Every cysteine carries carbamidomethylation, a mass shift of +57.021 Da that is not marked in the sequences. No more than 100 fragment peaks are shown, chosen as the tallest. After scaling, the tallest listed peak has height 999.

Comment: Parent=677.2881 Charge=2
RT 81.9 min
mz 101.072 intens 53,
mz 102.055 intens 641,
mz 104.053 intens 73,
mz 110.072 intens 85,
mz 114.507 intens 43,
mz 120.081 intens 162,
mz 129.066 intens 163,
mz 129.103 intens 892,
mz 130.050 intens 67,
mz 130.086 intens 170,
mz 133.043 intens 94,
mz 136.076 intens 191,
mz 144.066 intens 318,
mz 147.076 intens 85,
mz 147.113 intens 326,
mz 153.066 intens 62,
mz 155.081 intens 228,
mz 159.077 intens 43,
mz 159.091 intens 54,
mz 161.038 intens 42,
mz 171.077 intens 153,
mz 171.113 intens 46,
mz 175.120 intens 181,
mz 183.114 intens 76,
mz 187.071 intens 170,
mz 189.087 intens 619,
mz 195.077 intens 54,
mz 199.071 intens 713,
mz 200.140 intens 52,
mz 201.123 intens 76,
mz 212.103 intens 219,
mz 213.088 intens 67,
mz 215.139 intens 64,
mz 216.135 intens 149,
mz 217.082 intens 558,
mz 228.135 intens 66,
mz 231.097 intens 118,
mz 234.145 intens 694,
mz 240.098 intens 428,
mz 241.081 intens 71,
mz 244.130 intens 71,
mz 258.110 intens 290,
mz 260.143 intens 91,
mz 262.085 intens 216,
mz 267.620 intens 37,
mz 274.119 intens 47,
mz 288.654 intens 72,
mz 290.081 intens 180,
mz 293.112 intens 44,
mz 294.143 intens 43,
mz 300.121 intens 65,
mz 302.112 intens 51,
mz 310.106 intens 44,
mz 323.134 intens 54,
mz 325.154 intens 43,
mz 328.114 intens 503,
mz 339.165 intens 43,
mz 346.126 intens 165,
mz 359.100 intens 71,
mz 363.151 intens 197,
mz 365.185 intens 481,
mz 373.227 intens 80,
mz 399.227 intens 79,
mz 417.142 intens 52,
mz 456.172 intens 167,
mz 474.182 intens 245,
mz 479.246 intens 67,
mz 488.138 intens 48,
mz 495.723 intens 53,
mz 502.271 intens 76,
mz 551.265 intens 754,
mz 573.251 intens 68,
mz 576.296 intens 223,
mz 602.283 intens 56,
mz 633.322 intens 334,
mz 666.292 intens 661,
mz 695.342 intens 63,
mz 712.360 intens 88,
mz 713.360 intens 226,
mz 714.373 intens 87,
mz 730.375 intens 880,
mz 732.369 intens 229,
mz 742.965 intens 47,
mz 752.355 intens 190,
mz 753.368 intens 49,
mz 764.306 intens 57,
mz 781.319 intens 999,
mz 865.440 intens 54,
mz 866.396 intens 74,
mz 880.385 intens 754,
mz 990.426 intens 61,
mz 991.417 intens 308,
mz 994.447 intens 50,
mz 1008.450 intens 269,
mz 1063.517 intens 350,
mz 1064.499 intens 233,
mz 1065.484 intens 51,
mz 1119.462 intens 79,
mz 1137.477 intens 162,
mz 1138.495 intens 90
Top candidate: DTEQVDN(deam)WMSK, probability 99%
Formula: C56H84N14O23S
Bond coverage: 9 of 10
From protein: Spectrin alpha chain, non-erythrocytic 1 (SPTAN1, Q13813)
Position in protein: 475-485
Species: Homo sapiens
Neutral mass: 1352.562 Da
Order taken from the database: D1-T2
Matched peaks: 101.072 is imm(Q); 102.055 is imm(E); 104.053 is imm(M); 129.103 is y1-H2O; 130.086 is y1-NH3; 147.113 is y1; 159.091 is imm(W); 189.087 is a2; 199.071 is b2-H2O; 200.140 is int. QV-CO; 213.088 is int. TE-H2O; 216.135 is y2-H2O; 217.082 is b2; 228.135 is int. QV; 231.097 is int. TE; 234.145 is y2; 240.098 is int. EQ-H2O; 258.110 is int. EQ; 274.119 is int. N(deam)W-CO; 302.112 is int. N(deam)W; 328.114 is b3-H2O; 346.126 is b3; 365.185 is y3; 417.142 is int. DN(deam)W; 456.172 is b4-H2O; 474.182 is b4; 495.723 is y8-H2O++; 551.265 is y4; 573.251 is b5; 666.292 is y5; 781.319 is y6; 880.385 is y7; 991.417 is y8-NH3; 1008.450 is y8

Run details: Sample organism: Homo sapiens. The sample: material: cell line. enzyme=trypsin. Which fragmentation method? HCD.